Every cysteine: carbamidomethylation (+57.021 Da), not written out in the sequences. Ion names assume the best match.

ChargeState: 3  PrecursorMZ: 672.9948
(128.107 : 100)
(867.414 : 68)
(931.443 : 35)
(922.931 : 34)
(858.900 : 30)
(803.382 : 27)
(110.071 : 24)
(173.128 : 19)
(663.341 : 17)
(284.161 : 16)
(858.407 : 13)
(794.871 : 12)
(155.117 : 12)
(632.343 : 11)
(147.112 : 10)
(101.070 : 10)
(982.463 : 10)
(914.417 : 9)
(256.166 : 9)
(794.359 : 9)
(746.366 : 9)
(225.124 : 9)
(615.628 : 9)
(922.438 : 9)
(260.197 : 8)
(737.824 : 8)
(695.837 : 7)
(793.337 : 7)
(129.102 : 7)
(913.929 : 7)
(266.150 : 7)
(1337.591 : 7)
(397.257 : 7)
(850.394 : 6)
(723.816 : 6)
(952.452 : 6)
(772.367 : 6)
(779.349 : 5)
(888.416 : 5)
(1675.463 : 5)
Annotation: {"147.11": "y1+ +K", "260.20": "y2+ +L", "397.26": "y3+ +H", "695.84": "y10++", "746.37": "y11++ +T", "803.38": "y12++ +N", "867.41": "y13++ +Q", "931.44": "y14++ +Q", "284.16": "b2+ +(+42.01)-IQ", "129.10": "y1-H2O+", "794.87": "y12-NH3++", "858.90": "y13-NH3++", "922.44": "y14-H2O++", "922.93": "y14-NH3++", "266.15": "b2-H2O+", "858.41": "b7-NH3+", "737.82": "b11-NH3++", "128.11": "a1+", "256.17": "a2+", "101.07": "imm. Q", "110.07": "imm. H"}
Suggested sequence: (+42.01)-IQQNTFTRWCNEHLK 0.99
Molecular formula: C88H133N27O26S
Monoisotopic mass: 2015.9636 Da
Precursor mass error: -0.5 ppm
Observed mass: 2015.963 Da

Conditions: The sample was sourced from Homo sapiens. Enzyme: trypsin. Fragmentation used: HCD.